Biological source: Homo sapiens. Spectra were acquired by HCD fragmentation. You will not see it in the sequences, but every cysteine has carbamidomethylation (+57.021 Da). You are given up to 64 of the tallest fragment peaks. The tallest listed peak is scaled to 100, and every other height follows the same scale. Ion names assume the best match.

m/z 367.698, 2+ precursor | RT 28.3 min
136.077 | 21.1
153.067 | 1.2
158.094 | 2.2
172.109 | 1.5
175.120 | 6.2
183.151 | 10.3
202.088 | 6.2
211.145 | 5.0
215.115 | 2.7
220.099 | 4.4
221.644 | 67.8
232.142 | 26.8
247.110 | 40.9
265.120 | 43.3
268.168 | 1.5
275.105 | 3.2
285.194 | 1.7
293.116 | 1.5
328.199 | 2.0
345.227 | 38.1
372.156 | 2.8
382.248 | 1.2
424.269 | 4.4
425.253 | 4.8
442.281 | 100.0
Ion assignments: 136.077 imm(Y), 158.094 y1-NH3, 175.120 y1, 183.151 int(PL-CO), 211.145 int(PL), 215.115 y2-NH3, 221.644 y4²⁺, 232.142 y2, 265.120 a2, 268.168 int(PLG), 275.105 b2-H2O, 293.116 b2, 328.199 y3-NH3, 345.227 y3, 372.156 b3-H2O, 424.269 y4-H2O, 425.253 y4-NH3, 442.281 y4
Putative peptide: EYPLGR, high
Chemical formula: C33H51N9O10; Theoretical neutral mass: 733.3759 Da; Observed mass: 733.381 Da